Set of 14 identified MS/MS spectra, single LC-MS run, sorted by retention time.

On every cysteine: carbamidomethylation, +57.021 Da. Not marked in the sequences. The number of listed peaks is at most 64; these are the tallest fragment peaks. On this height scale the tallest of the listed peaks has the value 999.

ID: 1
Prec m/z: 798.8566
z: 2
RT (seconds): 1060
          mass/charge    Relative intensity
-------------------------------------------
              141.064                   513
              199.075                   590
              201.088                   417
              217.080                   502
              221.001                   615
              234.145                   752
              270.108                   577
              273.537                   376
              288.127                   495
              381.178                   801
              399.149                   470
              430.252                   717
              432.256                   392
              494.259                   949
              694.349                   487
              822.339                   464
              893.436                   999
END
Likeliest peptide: ASETDAEAQAELM[Oxidation]SK - 0.90
Precursor mass error: +0.1 ppm | Protein: DNA gyrase subunit A (gyrA, P72524) | Protein positions: 396-410 | Neutral mass: 1595.699 Da | Residues whose order the peaks leave open: A1-E7, A8-Q9, A10-E11, S14-K15
Labelled peaks: 234.145 y2, 381.178 y3, 494.259 y4, 694.349 y6, 893.436 y8, 141.064 b2-18, 270.108 b3-18, 217.080 int. SE

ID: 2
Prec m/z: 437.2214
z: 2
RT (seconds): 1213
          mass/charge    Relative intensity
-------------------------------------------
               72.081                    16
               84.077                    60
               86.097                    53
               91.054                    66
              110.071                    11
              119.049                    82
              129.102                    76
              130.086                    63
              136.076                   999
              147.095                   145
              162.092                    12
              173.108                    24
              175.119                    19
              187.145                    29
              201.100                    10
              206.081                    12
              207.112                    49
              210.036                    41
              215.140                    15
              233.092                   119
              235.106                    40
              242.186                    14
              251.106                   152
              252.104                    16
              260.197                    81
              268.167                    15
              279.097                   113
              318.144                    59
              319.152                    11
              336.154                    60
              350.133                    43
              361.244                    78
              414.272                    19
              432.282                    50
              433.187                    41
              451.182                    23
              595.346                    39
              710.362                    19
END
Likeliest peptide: YDYATLK - 0.99
Precursor mass error: +0.3 ppm | Protein: Pneumococcal surface protein A (pspA, A0A0H2UMZ8) | Protein positions: 186-192 | Neutral mass: 872.428 Da | Residues whose order the peaks leave open: Y1-D2, L6-K7
Labelled peaks: 260.197 y2, 361.244 y3, 432.282 y4, 595.346 y5, 279.097 b2, 129.102 y1-18, 130.086 y1-17, 242.186 y2-18, 414.272 y4-18, 251.106 a2, 187.145 int. TL-28, 207.112 int. YA-28, 215.140 int. TL, 235.106 int. YA, 318.144 int. YAT-18, 336.154 int. YAT, 350.133 int. DYA, 451.182 int. DYAT, 86.097 imm. L/I, 136.076 imm. Y

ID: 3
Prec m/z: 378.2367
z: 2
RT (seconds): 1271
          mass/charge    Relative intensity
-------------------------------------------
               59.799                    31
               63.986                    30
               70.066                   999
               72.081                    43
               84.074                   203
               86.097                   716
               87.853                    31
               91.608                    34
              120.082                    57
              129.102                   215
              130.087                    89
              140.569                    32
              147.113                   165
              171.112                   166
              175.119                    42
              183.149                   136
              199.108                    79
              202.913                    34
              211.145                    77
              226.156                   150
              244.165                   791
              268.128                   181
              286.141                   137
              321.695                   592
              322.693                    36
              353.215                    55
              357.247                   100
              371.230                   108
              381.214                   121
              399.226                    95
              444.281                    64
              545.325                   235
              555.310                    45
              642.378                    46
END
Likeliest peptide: LPTSLPK - 0.99
Precursor mass error: -0.1 ppm | Protein: Phenylalanine--tRNA ligase beta subunit (pheT, Q97S34) | Protein positions: 479-485 | Neutral mass: 754.459 Da | Residues whose order the peaks leave open: none
Labelled peaks: 147.113 y1, 244.165 y2, 357.247 y3, 444.281 y4, 545.325 y5, 642.378 y6, 321.695 y6^2, 211.145 b2, 399.226 b4, 129.102 y1-18, 130.087 y1-17, 226.156 y2-18, 381.214 b4-18, 183.149 a2, 371.230 a4, 171.112 int. PT-28, 199.108 int. PT, 268.128 int. PTS-18, 286.141 int. PTS, 70.066 imm. P, 86.097 imm. L/I

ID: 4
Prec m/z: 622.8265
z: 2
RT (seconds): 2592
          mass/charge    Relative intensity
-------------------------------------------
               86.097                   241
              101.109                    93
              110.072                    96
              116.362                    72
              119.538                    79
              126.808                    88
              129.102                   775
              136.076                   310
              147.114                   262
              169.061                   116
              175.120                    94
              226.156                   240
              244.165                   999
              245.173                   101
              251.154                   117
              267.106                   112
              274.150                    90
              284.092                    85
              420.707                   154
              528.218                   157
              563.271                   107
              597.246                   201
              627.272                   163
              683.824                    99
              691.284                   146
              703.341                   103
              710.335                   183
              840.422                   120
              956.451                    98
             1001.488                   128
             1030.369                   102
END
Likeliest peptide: KYLHECGLPK - 0.90
Precursor mass error: +0.1 ppm | Protein: UDP-N-acetylglucosamine 2-epimerase (cps4L, A0A0H2UNJ4) | Protein positions: 167-176 | Neutral mass: 1243.638 Da | Residues whose order the peaks leave open: K1-L3, E5-L8
Labelled peaks: 147.114 y1, 244.165 y2, 703.341 y6, 420.707 y7^2, 1001.488 b8, 129.102 y1-18, 226.156 y2-18, 274.150 b2-18, 101.109 a1, 267.106 int. HE, 86.097 imm. L/I, 110.072 imm. H, 136.076 imm. Y

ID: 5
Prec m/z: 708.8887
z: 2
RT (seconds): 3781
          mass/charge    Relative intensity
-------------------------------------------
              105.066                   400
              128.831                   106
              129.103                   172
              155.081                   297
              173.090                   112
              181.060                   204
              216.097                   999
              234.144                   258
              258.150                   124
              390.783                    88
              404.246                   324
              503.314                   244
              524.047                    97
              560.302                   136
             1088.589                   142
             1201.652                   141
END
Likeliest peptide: SQLDAANTIVGISK - 0.90
Precursor mass error: +0.6 ppm | Protein: Glycosyl transferase, group 1 family protein (SPD_1200, A0A0H2ZP56) | Protein positions: 141-154 | Neutral mass: 1415.763 Da | Residues whose order the peaks leave open: S1-Q2, D4-I9, G11-I12, S13-K14
Labelled peaks: 234.144 y2, 404.246 y4, 503.314 y5, 1088.589 y11, 216.097 b2, 129.103 y1-18

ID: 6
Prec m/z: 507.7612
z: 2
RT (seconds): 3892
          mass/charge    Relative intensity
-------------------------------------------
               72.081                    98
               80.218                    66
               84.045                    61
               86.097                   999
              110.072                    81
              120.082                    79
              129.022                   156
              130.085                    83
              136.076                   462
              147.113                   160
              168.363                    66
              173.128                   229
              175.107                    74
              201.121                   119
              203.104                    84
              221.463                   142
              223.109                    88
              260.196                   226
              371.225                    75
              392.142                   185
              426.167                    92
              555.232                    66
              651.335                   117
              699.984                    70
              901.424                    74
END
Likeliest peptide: LSYFDEIK - 0.99
Precursor mass error: +0.9 ppm | Protein: Cell division protein DivIVA (divIVA, Q8CWP9) | Protein positions: 57-64 | Neutral mass: 1013.508 Da | Residues whose order the peaks leave open: F4-E6
Labelled peaks: 147.113 y1, 260.196 y2, 651.335 y5, 901.424 y7, 201.121 b2, 130.085 y1-17, 371.225 y3-18, 173.128 a2, 392.142 int. FDE, 426.167 int. YFD, 84.045 imm. E-18, 86.097 imm. L/I, 120.082 imm. F, 136.076 imm. Y

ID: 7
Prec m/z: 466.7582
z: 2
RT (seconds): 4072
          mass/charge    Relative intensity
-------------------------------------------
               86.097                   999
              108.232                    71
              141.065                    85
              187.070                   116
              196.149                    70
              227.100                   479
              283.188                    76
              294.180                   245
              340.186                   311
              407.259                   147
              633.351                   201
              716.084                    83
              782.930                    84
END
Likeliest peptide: ADIPEIFK - 0.99
Precursor mass error: +0.4 ppm | Protein: Pseudouridine synthase (rluD, A0A0H2ZLJ4) | Protein positions: 280-287 | Neutral mass: 931.502 Da | Residues whose order the peaks leave open: A1-D2, P4-E5, F7-K8
Labelled peaks: 294.180 y2, 407.259 y3, 633.351 y5, 187.070 b2, 227.100 int. PE, 340.186 int. IPE, 86.097 imm. L/I

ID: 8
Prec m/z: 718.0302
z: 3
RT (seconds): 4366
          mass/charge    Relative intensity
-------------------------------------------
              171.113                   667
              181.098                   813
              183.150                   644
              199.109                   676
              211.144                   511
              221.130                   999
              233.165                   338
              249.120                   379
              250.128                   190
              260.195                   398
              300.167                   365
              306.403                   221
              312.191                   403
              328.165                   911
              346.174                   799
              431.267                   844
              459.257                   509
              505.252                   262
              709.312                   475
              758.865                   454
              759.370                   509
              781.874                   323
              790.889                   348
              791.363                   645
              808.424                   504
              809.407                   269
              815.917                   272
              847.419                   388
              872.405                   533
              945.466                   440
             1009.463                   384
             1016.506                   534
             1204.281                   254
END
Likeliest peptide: LPTFLGGSADLAHSNM[Oxidation]TYIK - 0.90
Precursor mass error: +0.8 ppm | Neutral mass: 2151.069 Da | Residues whose order the peaks leave open: L1-P2, L5-A12, S14-Y18, I19-K20
Labelled peaks: 260.195 y2, 872.405 y7, 1009.463 y8, 505.252 y8^2, 847.419 y16^2, 211.144 b2, 312.191 b3, 459.257 b4, 1016.506 y9-64, 781.874 y15-18^2, 183.150 a2, 328.165 int. PTF-18, 346.174 int. PTF

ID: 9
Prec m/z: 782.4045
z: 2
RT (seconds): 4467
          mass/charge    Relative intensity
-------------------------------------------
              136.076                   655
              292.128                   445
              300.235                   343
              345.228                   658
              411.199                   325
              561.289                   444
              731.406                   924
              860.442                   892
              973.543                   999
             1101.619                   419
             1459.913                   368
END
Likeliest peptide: ADLYQLEGLTDVAR - 0.90
Precursor mass error: +0.3 ppm | Protein: TPR domain protein (SPD_1331, A0A0H2ZNR7) | Protein positions: 104-117 | Neutral mass: 1562.794 Da | Residues whose order the peaks leave open: A1-Q5, G8-L9, T10-D11, V12-R14
Labelled peaks: 345.228 y3, 561.289 y5, 731.406 y7, 860.442 y8, 973.543 y9, 292.128 int. YQ, 136.076 imm. Y

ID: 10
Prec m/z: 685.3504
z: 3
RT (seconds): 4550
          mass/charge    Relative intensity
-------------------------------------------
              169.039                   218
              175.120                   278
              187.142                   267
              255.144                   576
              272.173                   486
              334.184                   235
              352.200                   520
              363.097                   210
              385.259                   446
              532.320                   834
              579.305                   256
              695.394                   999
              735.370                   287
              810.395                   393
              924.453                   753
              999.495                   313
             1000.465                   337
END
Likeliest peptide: LTHINSSYTLNDYFLPR - 0.90
Precursor mass error: +1.2 ppm | Protein: Xaa-Pro dipeptidyl-peptidase (pepX, Q04L26) | Protein positions: 264-280 | Neutral mass: 2053.029 Da | Residues whose order the peaks leave open: L1-H3, I4-L10, N11-D12
Labelled peaks: 175.120 y1, 272.173 y2, 385.259 y3, 532.320 y4, 695.394 y5, 924.453 y7, 352.200 b3, 255.144 y2-17, 334.184 b3-18, 735.370 b7-18, 999.495 b9-18, 1000.465 b9-17, 187.142 a2

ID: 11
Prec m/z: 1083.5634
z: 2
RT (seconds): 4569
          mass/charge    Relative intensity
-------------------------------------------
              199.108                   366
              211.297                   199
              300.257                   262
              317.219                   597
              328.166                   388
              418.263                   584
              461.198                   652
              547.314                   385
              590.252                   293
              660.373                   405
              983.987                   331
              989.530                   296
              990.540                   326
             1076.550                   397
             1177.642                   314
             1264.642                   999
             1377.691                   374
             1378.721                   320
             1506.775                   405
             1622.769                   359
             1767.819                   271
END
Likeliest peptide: KAPTFDELSTSSEILETGIK - 0.90
Precursor mass error: +0.9 ppm | Protein: ATP synthase subunit beta (atpD, Q04HT9) | Protein positions: 118-137 | Neutral mass: 2165.112 Da | Residues whose order the peaks leave open: K1-A2, P3-D6, E7-L8, T10-S11, S12-L15, G18-K20
Labelled peaks: 317.219 y3, 418.263 y4, 547.314 y5, 989.530 y9, 1177.642 y11, 1264.642 y12, 1506.775 y14, 983.987 y18^2, 199.108 int. PT, 461.198 int. PTFD, 990.540 y9+i

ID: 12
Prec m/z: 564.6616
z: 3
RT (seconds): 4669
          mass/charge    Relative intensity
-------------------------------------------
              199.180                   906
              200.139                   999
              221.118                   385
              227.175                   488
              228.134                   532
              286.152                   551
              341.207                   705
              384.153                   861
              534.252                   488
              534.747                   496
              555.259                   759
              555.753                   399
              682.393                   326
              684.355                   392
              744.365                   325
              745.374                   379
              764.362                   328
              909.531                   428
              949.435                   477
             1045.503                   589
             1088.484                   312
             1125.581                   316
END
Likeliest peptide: LINIISEAGVEVIHGK - 0.90
Precursor mass error: +0.7 ppm | Protein: Ribonuclease J (rnj, A0A0H2ZMS9) | Protein positions: 345-360 | Neutral mass: 1690.963 Da | Residues whose order the peaks leave open: N3-I5, S6-E7, A8-V10, E11-K16
Labelled peaks: 682.393 y6, 909.531 y9, 1125.581 y11, 227.175 b2, 199.180 a2, 228.134 int. AGV

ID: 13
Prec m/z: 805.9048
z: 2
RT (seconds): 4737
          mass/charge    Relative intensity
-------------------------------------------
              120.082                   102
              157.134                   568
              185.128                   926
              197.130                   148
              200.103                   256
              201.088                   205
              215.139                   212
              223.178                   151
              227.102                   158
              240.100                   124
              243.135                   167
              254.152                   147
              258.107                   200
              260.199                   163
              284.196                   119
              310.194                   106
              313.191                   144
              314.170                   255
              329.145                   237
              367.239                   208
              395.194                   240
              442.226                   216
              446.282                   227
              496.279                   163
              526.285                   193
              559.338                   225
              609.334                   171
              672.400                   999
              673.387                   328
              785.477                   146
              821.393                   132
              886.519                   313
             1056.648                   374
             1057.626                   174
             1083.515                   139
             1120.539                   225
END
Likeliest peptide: LAELTDFM[Oxidation]DLGELK - 0.90
Precursor mass error: +2.6 ppm | Protein: Ribosomal protein L11 methyltransferase (prmA, Q97P62) | Protein positions: 82-95 | Neutral mass: 1609.795 Da | Residues whose order the peaks leave open: L1-A2, L4-T5, D6-F7, M8-D9, L10-E12, L13-K14
Labelled peaks: 260.199 y2, 559.338 y5, 821.393 y7, 1083.515 y9, 185.128 b2, 314.170 b3, 157.134 a2, 120.082 imm. F

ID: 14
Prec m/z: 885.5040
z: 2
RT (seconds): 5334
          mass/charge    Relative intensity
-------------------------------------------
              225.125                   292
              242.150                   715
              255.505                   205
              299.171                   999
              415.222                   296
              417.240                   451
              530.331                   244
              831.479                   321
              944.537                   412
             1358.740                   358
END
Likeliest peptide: IQGITAEILTEALAQAK - 0.90
Precursor mass error: -0.0 ppm | Protein: Polyribonucleotide nucleotidyltransferase (pnp, Q04LT4) | Protein positions: 514-530 | Neutral mass: 1768.993 Da | Residues whose order the peaks leave open: I1-Q2, T5-I8, L9-A12, A14-K17
Labelled peaks: 417.240 y4, 530.331 y5, 944.537 y9, 1358.740 y13, 242.150 b2, 299.171 b3, 225.125 b2-17

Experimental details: Species listed for the study: Streptococcus pneumoniae TIGR4 and Streptococcus pneumoniae D39. Sample conditions: strain: TIGR4; genotype: wild type; material: cell lysate; extract: size-exclusion fractions 4-5, >10 kDa, SDS-PAGE band. Protein digestion was performed with trypsin. These spectra were measured on Q Exactive HF.